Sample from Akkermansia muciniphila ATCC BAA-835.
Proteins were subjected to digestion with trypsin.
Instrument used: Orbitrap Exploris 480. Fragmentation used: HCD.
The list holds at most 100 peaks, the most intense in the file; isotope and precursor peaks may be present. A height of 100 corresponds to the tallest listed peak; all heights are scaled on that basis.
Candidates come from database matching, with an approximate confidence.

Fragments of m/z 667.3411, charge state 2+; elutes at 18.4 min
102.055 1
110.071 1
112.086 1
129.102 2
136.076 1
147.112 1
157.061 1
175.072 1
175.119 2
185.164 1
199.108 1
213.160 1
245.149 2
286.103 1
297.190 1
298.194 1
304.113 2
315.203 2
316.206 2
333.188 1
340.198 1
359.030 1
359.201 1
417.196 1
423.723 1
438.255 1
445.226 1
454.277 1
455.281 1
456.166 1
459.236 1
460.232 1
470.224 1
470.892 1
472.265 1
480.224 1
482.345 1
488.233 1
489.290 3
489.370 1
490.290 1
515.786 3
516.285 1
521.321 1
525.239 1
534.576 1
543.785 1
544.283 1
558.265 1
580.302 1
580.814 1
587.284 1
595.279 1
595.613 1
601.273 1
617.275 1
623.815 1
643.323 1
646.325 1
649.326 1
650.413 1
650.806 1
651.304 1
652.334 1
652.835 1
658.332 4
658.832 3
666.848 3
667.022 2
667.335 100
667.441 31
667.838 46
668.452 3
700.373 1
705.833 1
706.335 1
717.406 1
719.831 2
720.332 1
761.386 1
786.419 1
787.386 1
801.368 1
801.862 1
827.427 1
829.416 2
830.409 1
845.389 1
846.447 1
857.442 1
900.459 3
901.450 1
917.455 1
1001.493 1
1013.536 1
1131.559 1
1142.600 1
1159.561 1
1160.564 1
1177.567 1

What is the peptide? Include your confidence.
SSELAELDRASR (99%)

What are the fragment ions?
102.055 imm(E) | 112.086 imm(R-17) | 157.061 b2-18 | 175.072 b2 | 175.119 y1 | 286.103 b3-18 | 304.113 b3 | 333.188 y3 | 359.201 y6^2+ | 417.196 b4 | 423.723 y7^2+ | 459.236 y8^2+ | 470.224 b5-18 | 472.265 y4-17 | 488.233 b5 | 489.290 y4 | 490.290 y4 iso1 | 515.786 y9^2+ | 516.285 y9^2+ iso1 | 580.302 y10^2+ | 587.284 y5-17 | 617.275 b6 | 623.815 y11^2+ | 658.332 prec-18^2+ | 658.832 prec-18^2+ iso1 | 667.335 prec^2+ | 667.838 prec^2+ iso1 | 700.373 y6-17 | 717.406 y6 | 829.416 y7-17 | 845.389 b8 | 846.447 y7 | 900.459 y8-17 | 1001.493 b9 | 1013.536 y9-17 | 1131.559 a11 | 1142.600 y10-17 | 1159.561 b11 | 1160.564 b11 iso1

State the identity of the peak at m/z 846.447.
m/z 846.447 is due to y7, that is, the last 7 residues (ELDRASR), charge 1+.

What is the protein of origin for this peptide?
Uncharacterized protein (Amuc_1784, B2UMP6), residues 10 to 21.